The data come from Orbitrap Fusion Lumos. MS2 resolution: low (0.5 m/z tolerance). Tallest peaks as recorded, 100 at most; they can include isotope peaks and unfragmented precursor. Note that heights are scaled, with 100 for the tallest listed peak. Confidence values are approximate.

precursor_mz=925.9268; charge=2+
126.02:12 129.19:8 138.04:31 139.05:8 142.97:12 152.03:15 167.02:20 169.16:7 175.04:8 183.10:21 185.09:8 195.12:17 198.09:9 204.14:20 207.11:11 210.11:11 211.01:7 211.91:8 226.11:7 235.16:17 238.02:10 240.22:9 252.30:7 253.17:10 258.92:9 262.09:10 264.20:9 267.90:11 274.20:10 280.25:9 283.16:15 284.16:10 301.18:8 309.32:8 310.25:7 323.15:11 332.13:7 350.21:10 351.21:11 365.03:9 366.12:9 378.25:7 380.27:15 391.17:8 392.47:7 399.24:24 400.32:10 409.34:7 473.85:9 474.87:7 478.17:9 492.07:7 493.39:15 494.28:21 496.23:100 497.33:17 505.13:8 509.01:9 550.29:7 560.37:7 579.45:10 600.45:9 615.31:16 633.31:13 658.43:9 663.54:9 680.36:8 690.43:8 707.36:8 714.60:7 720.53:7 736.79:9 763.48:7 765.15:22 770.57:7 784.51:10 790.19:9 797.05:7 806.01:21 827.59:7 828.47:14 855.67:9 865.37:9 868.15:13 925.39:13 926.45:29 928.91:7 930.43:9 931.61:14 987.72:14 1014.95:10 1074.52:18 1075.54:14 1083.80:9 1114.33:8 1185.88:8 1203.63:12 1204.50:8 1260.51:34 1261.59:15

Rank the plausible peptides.
AAAS[Phospho]PLGESGPSIHPHDK (98%)

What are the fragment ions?
m/z 496.23: y4
m/z 1260.51: y12
m/z 399.24: y3
m/z 494.28: y9++
m/z 1074.52: y10
m/z 497.33: y4 13C
m/z 615.31: y5-H2O
m/z 1261.59: y12 13C
m/z 493.39: b6-H3PO4
m/z 380.27: b5-H3PO4
m/z 283.16: b4-H3PO4
m/z 1075.54: y10 13C
m/z 633.31: y5
m/z 1203.63: y11
m/z 142.97: b2
m/z 262.09: y2
m/z 930.43: y8
m/z 478.17: b5
m/z 1204.50: y11 13C
m/z 550.29: b7-H3PO4
m/z 770.57: y15-H3PO4++